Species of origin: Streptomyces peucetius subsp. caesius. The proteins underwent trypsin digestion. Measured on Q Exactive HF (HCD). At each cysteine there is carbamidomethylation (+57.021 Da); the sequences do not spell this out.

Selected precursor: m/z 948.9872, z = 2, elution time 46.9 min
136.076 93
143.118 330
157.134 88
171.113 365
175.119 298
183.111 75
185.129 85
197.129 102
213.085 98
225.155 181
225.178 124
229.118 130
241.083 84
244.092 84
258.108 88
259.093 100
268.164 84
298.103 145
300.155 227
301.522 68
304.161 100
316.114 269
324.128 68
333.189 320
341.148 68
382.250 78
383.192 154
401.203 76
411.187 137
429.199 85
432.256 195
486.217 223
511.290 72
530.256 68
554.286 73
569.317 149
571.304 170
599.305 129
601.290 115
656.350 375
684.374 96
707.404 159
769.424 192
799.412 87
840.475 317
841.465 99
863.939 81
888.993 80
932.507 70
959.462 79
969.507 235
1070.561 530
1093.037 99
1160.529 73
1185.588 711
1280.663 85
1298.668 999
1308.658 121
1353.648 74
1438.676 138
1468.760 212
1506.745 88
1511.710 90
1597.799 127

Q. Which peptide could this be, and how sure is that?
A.
1. AVEEGILDTEALSHVGTR 0.99

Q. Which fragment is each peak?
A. 175.119 is y1 | 333.189 is y3 | 432.256 is y4 | 569.317 is y5 | 656.350 is y6 | 769.424 is y7 | 840.475 is y8 | 969.507 is y9 | 1070.561 is y10 | 1185.588 is y11 | 1298.668 is y12 | 1468.760 is y14 | 1597.799 is y15 | 799.412 is y15 2+ | 863.939 is y16 2+ | 171.113 is b2 | 300.155 is b3 | 429.199 is b4 | 486.217 is b5 | 599.305 is b6 | 1280.663 is y12-H2O | 411.187 is b4-H2O | 143.118 is a2 | 401.203 is a4 | 571.304 is a6 | 157.134 is int AL-CO | 185.129 is int AL | 229.118 is int VE | 241.083 is int EE-H2O | 259.093 is int EE | 298.103 is int EEG-H2O | 316.114 is int EEG

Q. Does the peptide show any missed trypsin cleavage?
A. It has none.

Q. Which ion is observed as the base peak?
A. It is y12 at m/z 1298.668: the last 12 residues (LDTEALSHVGTR), charge 1+.